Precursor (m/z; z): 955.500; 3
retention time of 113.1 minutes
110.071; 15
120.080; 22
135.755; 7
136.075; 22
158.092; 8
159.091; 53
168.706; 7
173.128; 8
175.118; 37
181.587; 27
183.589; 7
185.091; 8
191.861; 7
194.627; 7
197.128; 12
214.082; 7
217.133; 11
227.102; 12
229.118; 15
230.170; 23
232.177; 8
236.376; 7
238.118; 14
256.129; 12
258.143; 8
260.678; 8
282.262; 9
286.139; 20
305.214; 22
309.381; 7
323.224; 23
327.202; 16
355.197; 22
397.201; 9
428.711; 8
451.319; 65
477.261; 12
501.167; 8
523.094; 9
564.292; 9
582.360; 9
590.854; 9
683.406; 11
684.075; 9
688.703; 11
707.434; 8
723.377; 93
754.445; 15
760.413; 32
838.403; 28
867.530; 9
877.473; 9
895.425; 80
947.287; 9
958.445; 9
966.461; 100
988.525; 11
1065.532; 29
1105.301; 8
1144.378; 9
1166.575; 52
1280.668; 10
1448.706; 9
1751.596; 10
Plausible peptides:
- [TMTpro]-GDSPVIDC[Carbamidomethyl]YGPFSGQLIATMK[TMTpro] - good, 90%
Mods: a TMTpro tag on the N-terminus, carbamidomethylation on C8 and a TMTpro tag on K21
Explained intensity: 20%
Cleavages seen: 9 of 20
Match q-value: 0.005
Protein match: Elongation factor-like GTPase 1 (Efl1, Q8C0D5)
Residues: 953-973
Species: Mus musculus
Marked peaks: 451.319 -> y1 | 582.360 -> y2 | 683.406 -> y3 | 754.445 -> y4 | 867.530 -> y5 | 477.261 -> b2 | 564.292 -> b3 | 760.413 -> b5 | 988.525 -> b7 | 120.080 -> imm. F | 136.075 -> imm. Y | 305.214 -> tag ion

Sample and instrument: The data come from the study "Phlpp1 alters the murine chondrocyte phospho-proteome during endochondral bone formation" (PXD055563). This sample is of Mus musculus origin. Sample details: material: chondrocytes; extract: total protein (unenriched); fraction: 09. Protease: trypsin. Instrument = Orbitrap Fusion Lumos.